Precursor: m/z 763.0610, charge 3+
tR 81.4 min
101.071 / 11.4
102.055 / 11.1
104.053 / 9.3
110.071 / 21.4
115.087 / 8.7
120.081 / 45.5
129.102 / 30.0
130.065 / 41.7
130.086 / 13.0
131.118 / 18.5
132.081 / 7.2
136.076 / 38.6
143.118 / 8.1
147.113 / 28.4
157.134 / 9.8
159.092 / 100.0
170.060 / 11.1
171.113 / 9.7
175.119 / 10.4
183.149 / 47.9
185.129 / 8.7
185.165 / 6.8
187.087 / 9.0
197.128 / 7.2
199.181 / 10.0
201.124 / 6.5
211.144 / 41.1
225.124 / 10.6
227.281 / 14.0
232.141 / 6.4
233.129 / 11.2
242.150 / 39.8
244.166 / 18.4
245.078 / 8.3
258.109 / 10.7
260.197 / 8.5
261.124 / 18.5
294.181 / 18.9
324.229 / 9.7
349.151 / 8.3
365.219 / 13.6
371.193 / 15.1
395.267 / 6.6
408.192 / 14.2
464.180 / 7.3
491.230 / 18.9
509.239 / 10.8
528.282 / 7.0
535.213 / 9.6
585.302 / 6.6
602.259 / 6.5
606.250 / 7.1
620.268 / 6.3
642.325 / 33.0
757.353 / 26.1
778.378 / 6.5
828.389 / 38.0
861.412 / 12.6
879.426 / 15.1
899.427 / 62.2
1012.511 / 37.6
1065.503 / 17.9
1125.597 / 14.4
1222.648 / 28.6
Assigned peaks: {"y1 +K": 147.113, "y2 +F": 294.181, "y3 +A": 365.219, "y4 +Y": 528.282, "y5 +G": 585.302, "y6 +G": 642.325, "y7 +D": 757.353, "y8 +A": 828.389, "y9 +A": 899.427, "y10 +I": 1012.511, "y11 +L": 1125.597, "y12 +P": 1222.648, "b2 +LQ": 242.150, "b3 +E": 371.193, "b6 +PYF": 778.378, "b7 +T": 879.426, "b8 +W": 1065.503, "y1-H2O": 129.102, "y1-NH3": 130.086, "b2-NH3": 225.124, "b7-H2O": 861.412, "int. IA-CO": 157.134, "int. PL-CO": 183.149, "int. IA": 185.129, "int. PL": 211.144, "int. PY-CO": 233.129, "int. QE": 258.109, "int. PY": 261.124, "int. PLI": 324.229, "int. GGYA": 349.151, "int. PLIA": 395.267, "int. PYF": 408.192, "int. PYFT": 509.239, "imm(Q)": 101.071, "imm(E)": 102.055, "imm(F)": 120.081, "imm(Y)": 136.076, "imm(W)": 159.092}
Possible identities:
1) LQEPYFTWPLIAADGGYAFK [90%]
Error: +10.9 ppm | Observed mass: 2286.161 Da | Peptide ends: one end was not made by the enzyme | Order not fixed by the main ion series: L1-Q2, P4-F6

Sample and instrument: Digested with trypsin. The technique used to fragment the peptides was HCD.